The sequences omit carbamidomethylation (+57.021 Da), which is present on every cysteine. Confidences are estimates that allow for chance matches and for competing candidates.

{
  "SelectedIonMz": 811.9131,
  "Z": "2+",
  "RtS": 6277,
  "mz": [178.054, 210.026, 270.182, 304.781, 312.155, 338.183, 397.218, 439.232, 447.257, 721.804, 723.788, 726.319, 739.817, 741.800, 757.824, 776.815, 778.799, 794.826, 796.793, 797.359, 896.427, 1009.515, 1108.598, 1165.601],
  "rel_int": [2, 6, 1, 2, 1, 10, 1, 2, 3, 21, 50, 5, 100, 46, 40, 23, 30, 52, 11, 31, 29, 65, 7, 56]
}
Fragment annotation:
1009.515  y_8
1165.601  y_10
797.359  y_6
896.427  y_7
338.183  y_2
1108.598  y_9
726.319  y_5
270.182  internal-GVL
312.155  b_3-H2O
First choice: LSEQGVLVACLDYR - 99%
Modifications: only the fixed ones | Monoisotopic mass: 1621.8134 Da | Cleavages seen: 7 of 13 | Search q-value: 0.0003 | Residues the ladder does not order: L1-Q4, C10-D12, Y13-R14

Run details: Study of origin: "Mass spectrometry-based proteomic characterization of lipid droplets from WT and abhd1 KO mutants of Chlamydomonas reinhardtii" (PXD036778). This one is from Chlamydomonas reinhardtii. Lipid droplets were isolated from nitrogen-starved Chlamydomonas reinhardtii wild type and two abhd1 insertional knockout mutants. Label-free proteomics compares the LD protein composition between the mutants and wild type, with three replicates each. Experimental condition: material: isolated lipid droplets; treatment: nitrogen starvation; genotype: abhd1-1 knockout. Proteolysis: trypsin. The spectra were recorded on Q Exactive HF.